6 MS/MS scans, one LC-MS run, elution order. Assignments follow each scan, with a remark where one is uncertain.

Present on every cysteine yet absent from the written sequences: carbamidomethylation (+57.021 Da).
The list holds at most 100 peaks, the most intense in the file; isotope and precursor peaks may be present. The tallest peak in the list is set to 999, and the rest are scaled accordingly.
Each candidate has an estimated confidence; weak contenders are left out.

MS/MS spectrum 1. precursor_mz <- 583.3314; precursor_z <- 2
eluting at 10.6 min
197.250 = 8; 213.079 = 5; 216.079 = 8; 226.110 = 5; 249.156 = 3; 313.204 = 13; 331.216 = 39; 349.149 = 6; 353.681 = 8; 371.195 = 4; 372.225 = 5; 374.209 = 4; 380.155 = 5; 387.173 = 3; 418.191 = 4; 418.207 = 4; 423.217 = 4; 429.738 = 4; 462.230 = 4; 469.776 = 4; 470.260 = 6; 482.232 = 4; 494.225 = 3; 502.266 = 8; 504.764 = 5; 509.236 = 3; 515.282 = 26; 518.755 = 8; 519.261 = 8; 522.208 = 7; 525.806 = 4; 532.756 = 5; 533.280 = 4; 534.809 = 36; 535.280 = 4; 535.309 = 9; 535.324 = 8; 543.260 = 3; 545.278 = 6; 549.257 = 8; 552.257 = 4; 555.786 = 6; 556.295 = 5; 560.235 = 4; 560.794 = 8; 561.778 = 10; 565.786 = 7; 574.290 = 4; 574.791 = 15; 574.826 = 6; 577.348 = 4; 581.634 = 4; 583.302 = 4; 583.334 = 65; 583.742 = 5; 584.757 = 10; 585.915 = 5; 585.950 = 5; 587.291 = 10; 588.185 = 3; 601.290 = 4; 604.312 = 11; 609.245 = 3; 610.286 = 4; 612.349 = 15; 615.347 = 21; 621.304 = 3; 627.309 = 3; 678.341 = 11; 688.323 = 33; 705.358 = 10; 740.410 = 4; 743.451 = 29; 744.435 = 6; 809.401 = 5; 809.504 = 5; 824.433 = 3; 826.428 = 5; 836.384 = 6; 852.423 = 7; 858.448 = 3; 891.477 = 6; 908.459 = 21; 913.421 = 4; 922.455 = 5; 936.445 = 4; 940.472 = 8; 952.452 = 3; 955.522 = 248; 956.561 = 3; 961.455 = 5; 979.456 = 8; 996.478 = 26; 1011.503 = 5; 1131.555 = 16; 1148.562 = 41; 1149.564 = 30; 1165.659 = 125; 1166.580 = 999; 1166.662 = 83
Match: PLPDKLQQAR, probability 80%; none of these, probability 20%
Peak labels: 372.225 (y6 2+) | 374.209 (y3) | 423.217 (b4) | 429.738 (y7 2+) | 502.266 (y4) | 525.806 (y9-H2O 2+) | 534.809 (y9 2+) | 535.309 (y9 2+ M+1) | 574.826 (precursor-NH3 2+) | 583.334 (precursor 2+) | 615.347 (y5) | 743.451 (y6) | 955.522 (y8)

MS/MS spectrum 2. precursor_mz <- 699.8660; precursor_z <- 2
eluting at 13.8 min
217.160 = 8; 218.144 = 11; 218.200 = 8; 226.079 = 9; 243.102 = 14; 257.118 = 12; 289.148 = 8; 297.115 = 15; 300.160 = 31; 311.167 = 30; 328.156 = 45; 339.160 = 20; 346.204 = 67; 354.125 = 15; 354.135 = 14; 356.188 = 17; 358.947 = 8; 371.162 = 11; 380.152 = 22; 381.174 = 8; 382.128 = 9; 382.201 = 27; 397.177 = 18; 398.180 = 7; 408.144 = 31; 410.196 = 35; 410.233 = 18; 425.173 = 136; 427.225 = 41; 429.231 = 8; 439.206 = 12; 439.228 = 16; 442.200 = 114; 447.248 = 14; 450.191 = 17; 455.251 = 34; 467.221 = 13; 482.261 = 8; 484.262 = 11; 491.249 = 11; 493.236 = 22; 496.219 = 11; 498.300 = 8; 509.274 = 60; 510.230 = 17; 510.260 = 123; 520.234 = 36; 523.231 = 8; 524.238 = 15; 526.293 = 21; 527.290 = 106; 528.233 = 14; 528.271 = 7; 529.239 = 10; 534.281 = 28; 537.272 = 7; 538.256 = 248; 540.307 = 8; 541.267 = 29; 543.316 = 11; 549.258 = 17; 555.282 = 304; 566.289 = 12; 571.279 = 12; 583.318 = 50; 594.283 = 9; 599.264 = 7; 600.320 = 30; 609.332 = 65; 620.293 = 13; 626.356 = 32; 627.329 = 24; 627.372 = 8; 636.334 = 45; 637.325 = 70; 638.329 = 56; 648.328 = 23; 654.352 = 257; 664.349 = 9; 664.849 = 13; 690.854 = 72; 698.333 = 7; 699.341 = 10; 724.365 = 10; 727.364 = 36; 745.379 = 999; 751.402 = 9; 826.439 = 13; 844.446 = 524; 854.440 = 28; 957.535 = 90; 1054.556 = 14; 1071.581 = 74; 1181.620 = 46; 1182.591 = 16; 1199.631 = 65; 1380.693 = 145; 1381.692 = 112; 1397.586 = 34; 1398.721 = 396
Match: [+43.0058]-AAAANIVPNSTGAAK, probability 30%; none of these, probability 70%
Peak labels: 218.144 (y2) | 257.118 (b3) | 311.167 (internal-VPN) | 328.156 (b4) | 346.204 (y4) | 425.173 (b5-NH3) | 442.200 (b5) | 447.248 (y5) | 527.290 (y11-H2O 2+) | 528.233 (internal-PNSTGA) | 529.239 (internal-PNSTGA M+1) | 534.281 (y6) | 537.272 (b6-H2O) | 538.256 (b6-NH3) | 555.282 (b6) | 626.356 (a7) | 636.334 (b7-H2O) | 637.325 (b7-NH3) | 638.329 (b7-NH3 M+1) | 648.328 (y7) | 654.352 (b7) | 690.854 (precursor-H2O 2+) | 727.364 (y8-H2O) | 745.379 (y8) | 751.402 (b8) | 826.439 (y9-H2O) | 844.446 (y9) | 957.535 (y10) | 1054.556 (y11-NH3) | 1071.581 (y11) | 1398.721 (precursor)

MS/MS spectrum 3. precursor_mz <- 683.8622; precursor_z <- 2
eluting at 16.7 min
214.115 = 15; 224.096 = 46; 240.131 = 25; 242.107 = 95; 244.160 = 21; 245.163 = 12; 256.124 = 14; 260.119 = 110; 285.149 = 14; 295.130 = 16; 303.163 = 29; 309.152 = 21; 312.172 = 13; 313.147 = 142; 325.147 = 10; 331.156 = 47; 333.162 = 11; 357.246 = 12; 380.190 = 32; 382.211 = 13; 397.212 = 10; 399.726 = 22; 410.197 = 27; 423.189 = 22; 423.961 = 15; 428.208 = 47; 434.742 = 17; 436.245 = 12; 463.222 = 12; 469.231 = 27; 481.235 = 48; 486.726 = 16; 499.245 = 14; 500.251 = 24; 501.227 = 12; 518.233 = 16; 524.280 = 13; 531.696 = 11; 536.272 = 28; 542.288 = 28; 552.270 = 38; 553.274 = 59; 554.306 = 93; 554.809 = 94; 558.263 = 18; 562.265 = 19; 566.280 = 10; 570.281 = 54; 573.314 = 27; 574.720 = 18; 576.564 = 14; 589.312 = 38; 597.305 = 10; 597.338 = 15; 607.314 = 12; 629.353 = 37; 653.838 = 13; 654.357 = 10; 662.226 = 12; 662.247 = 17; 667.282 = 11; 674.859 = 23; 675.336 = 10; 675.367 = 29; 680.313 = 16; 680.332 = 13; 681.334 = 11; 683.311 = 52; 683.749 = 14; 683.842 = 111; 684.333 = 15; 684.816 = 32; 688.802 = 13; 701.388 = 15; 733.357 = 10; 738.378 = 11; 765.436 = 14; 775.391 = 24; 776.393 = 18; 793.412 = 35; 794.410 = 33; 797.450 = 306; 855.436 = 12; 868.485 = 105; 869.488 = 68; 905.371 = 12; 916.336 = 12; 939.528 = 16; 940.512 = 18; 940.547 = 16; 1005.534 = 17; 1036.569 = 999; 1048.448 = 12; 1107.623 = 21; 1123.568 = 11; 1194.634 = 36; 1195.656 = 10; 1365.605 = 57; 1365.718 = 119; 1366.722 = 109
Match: ATSAPAAPAGNTIPK, probability 99%
Matched intensity: 66%
Peak labels: 240.131 (internal-APA) | 242.107 (b3-H2O) | 244.160 (y2) | 256.124 (internal-SAP) | 260.119 (b3) | 303.163 (a4) | 313.147 (b4-H2O) | 331.156 (b4) | 357.246 (y3) | 410.197 (b5-H2O) | 428.208 (b5) | 434.742 (y9 2+) | 481.235 (b6-H2O) | 499.245 (b6) | 542.288 (a7) | 552.270 (b7-H2O) | 554.306 (y12 2+) | 554.809 (y12 2+ M+1) | 570.281 (b7) | 589.312 (y13-NH3 2+) | 629.353 (y6) | 674.859 (precursor-H2O 2+) | 675.367 (precursor-H2O 2+ M+1) | 738.378 (b9) | 797.450 (y8) | 868.485 (y9) | 869.488 (y9 M+1) | 939.528 (y10) | 1036.569 (y11) | 1107.623 (y12) | 1123.568 (b13) | 1194.634 (y13) | 1366.722 (precursor)

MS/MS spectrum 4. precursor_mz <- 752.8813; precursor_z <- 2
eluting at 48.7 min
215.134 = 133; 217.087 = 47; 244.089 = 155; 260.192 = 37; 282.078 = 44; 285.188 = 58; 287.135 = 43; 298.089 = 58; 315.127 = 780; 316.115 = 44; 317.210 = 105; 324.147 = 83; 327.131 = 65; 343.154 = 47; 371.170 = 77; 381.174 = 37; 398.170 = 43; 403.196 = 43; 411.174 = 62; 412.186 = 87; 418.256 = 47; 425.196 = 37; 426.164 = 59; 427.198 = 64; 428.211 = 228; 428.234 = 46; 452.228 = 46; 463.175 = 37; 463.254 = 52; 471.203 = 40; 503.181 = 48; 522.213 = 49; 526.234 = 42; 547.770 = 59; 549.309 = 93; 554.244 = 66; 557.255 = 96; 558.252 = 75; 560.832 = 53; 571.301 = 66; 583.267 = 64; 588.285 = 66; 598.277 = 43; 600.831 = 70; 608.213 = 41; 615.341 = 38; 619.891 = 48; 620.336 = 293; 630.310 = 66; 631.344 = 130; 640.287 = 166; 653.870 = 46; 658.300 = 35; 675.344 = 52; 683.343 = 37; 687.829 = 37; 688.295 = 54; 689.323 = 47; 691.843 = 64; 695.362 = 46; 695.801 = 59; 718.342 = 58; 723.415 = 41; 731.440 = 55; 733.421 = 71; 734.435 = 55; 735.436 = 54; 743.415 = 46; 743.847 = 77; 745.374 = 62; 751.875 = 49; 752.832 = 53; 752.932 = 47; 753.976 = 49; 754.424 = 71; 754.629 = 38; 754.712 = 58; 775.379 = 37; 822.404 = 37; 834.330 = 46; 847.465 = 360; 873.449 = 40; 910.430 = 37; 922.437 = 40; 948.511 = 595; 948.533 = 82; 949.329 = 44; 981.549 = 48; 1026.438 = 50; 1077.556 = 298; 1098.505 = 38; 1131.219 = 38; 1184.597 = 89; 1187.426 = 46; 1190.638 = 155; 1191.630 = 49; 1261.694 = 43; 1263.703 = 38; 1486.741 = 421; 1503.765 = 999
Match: NEALETNLAMTGLK, probability 99%
Matched intensity: 41%
Peak labels: 244.089 (b2) | 260.192 (y2) | 287.135 (a3) | 315.127 (b3) | 317.210 (y3) | 403.196 (internal-MTGL) | 418.256 (y4) | 428.211 (b4) | 549.309 (y5) | 557.255 (b5) | 620.336 (y6) | 630.310 (a6) | 631.344 (y12 2+) | 640.287 (b6-H2O) | 658.300 (b6) | 733.421 (y7) | 847.465 (y8) | 948.511 (y9) | 1077.556 (y10) | 1190.638 (y11) | 1261.694 (y12)

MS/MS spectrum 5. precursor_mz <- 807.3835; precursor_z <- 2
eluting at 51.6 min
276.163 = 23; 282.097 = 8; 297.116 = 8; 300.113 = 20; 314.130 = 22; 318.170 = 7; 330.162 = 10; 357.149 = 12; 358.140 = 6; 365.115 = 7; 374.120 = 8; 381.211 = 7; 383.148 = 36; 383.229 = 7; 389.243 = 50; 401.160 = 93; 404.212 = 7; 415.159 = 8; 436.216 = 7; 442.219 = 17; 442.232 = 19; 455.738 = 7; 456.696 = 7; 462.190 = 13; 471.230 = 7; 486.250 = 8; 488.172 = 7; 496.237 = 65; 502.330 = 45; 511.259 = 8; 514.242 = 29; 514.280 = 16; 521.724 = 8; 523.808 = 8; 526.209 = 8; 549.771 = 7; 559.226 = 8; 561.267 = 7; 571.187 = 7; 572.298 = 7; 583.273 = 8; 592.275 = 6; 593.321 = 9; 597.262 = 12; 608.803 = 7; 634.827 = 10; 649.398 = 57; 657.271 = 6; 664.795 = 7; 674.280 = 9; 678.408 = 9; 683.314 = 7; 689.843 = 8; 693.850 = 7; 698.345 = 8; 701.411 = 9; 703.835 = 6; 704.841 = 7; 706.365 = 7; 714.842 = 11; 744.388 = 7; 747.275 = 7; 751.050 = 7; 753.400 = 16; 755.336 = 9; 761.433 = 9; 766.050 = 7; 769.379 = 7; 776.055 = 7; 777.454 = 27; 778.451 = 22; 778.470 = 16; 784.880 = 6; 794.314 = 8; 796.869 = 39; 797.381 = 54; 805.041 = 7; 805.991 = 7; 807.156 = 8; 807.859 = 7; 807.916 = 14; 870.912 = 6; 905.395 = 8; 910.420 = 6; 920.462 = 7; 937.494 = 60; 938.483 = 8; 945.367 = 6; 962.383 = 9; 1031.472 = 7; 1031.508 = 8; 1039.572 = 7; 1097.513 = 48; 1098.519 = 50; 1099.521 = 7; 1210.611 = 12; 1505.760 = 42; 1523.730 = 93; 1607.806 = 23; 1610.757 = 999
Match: SPDTICCQFLITR with an M+3 precursor, probability 99%
Matched intensity: 74%
Peak labels: 276.163 (y2) | 300.113 (b3) | 314.130 (internal-PDT) | 330.162 (internal-DTI) | 383.148 (b4-H2O) | 389.243 (y3) | 401.160 (b4) | 486.250 (a5) | 496.237 (b5-H2O) | 502.330 (y4) | 514.242 (b5) | 649.398 (y5) | 674.280 (b6) | 704.841 (y11-H2O 2+) | 747.275 (internal-PDTICC) | 777.454 (y6) | 778.451 (y6 M+1) | 796.869 (precursor-H2O 2+) | 797.381 (precursor-NH3 2+) | 920.462 (y7-NH3) | 937.494 (y7) | 1097.513 (y8) | 1098.519 (y8 M+1) | 1099.521 (y8 M+2) | 1210.611 (y9) | 1523.730 (y12) | 1610.757 (precursor)

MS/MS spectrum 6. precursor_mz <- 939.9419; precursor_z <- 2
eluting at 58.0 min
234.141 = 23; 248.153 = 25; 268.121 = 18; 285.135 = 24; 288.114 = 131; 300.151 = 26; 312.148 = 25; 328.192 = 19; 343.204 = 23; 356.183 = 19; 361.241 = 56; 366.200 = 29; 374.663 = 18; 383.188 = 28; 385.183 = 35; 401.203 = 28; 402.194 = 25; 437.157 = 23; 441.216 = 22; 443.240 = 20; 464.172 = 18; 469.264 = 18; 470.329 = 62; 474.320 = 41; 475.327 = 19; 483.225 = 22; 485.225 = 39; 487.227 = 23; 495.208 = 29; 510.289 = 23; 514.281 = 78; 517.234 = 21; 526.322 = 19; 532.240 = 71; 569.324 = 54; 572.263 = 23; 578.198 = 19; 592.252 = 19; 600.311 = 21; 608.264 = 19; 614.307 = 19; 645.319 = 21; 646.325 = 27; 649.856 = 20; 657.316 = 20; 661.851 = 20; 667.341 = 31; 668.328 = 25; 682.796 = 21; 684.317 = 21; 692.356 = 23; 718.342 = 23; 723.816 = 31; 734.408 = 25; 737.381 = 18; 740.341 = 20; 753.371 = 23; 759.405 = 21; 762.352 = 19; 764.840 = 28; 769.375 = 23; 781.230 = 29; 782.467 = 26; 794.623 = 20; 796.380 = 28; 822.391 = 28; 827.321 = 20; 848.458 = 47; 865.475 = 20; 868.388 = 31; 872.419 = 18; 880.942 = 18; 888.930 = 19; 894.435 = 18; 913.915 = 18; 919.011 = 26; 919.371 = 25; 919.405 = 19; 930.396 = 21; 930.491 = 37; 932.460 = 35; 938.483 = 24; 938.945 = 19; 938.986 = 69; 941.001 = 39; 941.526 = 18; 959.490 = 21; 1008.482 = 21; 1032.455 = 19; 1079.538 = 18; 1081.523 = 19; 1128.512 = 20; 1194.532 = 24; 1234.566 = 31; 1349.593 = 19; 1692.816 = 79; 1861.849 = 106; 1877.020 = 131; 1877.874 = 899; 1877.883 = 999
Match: ADTILMNCAECEPLLK with an M+1 precursor, probability 40%; none of these, probability 60%
Peak labels: 288.114 (b3) | 383.188 (b4-H2O) | 401.203 (b4) | 470.329 (y4) | 514.281 (b5) | 608.264 (y10-H2O 2+) | 645.319 (b6) | 646.325 (b6 M+1) | 682.796 (y11 2+) | 759.405 (y6) | 919.405 (b8) | 959.490 (y8)

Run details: The peptides result from digestion with trypsin.